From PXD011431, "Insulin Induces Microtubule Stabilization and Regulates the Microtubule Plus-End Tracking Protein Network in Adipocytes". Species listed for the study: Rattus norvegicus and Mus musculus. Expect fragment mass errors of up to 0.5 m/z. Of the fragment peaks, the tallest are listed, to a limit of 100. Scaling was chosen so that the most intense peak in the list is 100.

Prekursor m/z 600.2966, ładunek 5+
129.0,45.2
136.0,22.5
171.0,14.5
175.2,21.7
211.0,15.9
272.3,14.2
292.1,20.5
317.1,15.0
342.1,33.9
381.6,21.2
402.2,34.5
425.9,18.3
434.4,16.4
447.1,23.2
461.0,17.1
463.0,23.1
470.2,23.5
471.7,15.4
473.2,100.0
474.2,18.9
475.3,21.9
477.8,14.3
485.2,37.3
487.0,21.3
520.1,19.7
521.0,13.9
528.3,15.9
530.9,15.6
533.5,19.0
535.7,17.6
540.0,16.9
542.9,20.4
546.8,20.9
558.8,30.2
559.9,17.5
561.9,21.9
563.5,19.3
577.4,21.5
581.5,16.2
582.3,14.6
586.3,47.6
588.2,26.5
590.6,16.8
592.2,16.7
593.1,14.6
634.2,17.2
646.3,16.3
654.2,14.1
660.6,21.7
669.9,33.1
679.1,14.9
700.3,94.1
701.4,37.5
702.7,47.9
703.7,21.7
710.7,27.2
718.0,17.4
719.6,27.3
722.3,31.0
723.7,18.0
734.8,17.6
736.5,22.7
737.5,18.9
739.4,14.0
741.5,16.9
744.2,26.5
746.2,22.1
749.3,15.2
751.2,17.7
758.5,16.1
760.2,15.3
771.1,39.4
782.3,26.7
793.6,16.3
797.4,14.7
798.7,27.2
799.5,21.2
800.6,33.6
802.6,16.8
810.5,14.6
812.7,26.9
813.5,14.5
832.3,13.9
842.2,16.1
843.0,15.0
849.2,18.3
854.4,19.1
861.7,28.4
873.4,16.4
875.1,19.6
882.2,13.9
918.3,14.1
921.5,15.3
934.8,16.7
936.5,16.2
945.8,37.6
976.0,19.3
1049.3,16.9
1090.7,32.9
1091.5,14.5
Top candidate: YKPDEQPSLM[+15.9949]PHHDASTFTVNIALNR
Est. probability: 99%
Lower-ranked matches: n/a
Mods: oxidation on M10
Formula: C131H201N37O42S
Theoretical neutral mass: 2996.4451 Da
Explained intensity: 22%
Cleavages seen: 10 of 25
Residues the ladder does not order: P3-E5, Q6-T17, F18-T19, L24-N25
Fragment assignments:
m/z 473.2: y4
m/z 700.3: y6
m/z 586.3: y5
m/z 945.8: y25+++
m/z 701.4: y6 iso1
m/z 402.2: y3
m/z 136.0: Y immonium
m/z 175.2: y1
m/z 799.5: y7
m/z 292.1: b2
m/z 976.0: b17++
m/z 474.2: y4 iso1
m/z 317.1: b5++